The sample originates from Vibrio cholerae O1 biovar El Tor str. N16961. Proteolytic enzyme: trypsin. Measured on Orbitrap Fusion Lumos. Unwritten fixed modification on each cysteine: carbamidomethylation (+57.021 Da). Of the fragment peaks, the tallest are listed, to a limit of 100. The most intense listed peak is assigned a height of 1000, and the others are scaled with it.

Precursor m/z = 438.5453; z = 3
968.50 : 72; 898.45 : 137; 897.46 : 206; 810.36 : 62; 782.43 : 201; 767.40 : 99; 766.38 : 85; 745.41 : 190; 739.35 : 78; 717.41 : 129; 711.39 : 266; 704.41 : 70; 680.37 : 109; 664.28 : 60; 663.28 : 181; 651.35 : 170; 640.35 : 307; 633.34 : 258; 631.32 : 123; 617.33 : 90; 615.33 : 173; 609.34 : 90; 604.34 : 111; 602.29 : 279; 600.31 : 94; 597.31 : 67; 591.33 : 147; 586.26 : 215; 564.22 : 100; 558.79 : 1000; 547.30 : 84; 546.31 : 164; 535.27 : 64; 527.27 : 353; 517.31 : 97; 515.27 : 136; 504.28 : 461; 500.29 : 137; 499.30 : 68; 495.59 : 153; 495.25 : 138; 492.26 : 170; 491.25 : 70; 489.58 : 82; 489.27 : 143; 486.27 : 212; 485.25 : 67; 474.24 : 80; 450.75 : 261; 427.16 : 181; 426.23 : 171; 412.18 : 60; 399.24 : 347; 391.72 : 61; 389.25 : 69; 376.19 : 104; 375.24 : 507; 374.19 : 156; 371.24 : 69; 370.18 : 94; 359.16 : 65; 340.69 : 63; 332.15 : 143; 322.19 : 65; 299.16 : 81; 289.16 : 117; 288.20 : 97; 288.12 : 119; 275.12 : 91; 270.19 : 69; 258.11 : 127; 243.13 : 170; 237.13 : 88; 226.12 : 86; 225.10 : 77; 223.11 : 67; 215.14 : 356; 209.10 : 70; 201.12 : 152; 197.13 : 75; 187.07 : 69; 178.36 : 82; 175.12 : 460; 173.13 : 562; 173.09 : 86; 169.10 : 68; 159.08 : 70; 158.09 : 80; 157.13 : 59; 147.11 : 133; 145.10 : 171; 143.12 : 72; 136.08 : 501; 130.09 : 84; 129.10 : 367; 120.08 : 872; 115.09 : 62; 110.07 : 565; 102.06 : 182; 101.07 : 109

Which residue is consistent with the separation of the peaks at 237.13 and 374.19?
The observed gap, 137.06, agrees with the residue mass of histidine (H), 137.06.

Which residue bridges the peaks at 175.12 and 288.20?
It works out to 113.08, which fits leucine or isoleucine (L/I) (residue mass 113.08).

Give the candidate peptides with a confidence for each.
* VHHSSDFESLR - confident

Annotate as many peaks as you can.
y1	175.12
y2	288.20
y3	375.24
y4	504.28
y5	651.35
y6	766.38
b2	237.13
b3	374.19
b6	663.28
b6^2	332.15
b7	810.36
y1-NH3	158.09
y2-H2O	270.19
y4-H2O	486.27
y5-H2O	633.34
internal HSSD	427.16
E immonium	102.06
H immonium	110.07
F immonium	120.08

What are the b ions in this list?
b2, b3, b6 and b7.